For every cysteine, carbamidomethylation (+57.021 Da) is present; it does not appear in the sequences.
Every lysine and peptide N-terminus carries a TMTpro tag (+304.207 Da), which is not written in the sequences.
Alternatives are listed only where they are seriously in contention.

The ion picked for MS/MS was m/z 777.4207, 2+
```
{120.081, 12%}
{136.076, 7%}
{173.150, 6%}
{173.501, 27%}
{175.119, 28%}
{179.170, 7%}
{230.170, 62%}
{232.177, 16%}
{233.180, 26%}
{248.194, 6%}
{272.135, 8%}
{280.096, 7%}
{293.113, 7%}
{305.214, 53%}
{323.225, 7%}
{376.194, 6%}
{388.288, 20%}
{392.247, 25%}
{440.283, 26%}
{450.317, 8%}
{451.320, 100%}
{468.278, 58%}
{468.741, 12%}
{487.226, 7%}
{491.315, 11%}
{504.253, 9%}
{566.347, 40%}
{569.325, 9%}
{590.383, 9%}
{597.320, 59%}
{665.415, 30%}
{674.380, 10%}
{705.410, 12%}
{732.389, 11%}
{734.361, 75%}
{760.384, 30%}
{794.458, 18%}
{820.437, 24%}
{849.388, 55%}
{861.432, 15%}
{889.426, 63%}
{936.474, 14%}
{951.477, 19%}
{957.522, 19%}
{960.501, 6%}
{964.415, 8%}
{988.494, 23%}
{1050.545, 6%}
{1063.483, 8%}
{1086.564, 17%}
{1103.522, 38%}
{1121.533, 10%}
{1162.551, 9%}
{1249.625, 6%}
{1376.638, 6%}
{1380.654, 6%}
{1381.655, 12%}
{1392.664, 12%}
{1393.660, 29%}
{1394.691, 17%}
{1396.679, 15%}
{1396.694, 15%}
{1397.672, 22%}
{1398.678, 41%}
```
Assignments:
ion	m/z
y1	451.320
y2	566.347
y3	665.415
y4	794.458
y5	957.522
y6	1086.564
b1	468.278
b2	597.320
b3	760.384
b4	889.426
b5	988.494
b6	1103.522
a1	440.283
a2	569.325
a3	732.389
a4	861.432
a5	960.501
imm Y	136.076
intact tag	305.214
Putative IDs:
1) YEYEVDK - 0.99
Calculated monoisotopic mass: 1552.8270 Da | Mass error: -0.1 ppm | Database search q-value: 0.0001 | Measured neutral mass: 1552.827 Da

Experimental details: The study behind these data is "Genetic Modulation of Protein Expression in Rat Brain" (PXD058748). organism=Rattus norvegicus. Conditions of this sample: material: whole brain. Protein digestion was performed with trypsin. Instrument used: Orbitrap Fusion. Fragmentation used: HCD.